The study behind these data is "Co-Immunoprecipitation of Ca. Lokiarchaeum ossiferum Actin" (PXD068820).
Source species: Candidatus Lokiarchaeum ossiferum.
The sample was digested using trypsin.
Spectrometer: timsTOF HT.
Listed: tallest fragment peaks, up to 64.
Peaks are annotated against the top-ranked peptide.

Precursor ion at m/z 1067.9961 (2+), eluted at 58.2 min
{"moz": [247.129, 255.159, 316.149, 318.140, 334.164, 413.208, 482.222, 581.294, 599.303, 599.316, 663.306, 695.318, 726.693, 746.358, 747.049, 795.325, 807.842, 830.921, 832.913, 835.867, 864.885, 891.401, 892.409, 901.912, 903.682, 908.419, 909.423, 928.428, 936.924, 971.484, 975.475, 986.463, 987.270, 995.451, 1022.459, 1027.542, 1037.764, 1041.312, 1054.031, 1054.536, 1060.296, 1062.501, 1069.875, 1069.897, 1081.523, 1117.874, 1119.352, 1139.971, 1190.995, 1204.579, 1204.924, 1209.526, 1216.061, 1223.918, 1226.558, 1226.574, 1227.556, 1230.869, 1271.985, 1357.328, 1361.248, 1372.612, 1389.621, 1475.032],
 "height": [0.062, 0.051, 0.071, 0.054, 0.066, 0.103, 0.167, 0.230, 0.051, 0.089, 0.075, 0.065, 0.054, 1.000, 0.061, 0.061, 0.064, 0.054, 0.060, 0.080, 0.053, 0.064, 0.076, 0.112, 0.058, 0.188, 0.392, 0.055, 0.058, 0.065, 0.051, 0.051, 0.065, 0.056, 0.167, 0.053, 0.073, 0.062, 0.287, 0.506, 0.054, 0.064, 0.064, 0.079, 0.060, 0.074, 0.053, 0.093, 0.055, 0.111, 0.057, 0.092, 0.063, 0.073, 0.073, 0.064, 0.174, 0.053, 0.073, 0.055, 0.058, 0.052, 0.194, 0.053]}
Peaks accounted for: 247.13 [y2] | 334.16 [y3] | 746.36 [y7] | 909.42 [y8] | 1227.56 [y11] | 908.42 [b8] | 1022.46 [b9] | 1226.56 [b11] | 1389.62 [b12] | 316.15 [y3-H2O] | 1209.53 [b11-NH3] | 599.30 [internal PSDISV]
What it could be: {"SVSLTC(+57.02)M(+15.99)INGFYPSDISVE": 0.90}
Calculated mass: 2133.9599 Da | Precursor mass error: +8.3 ppm | Matched intensity: 37% | Bonds covered: 6 of 18 | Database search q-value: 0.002 | Cleavage: one end was not made by the enzyme | Order not shown by the fragments: S1-I8, G10-F11, P13-I16, V18-E19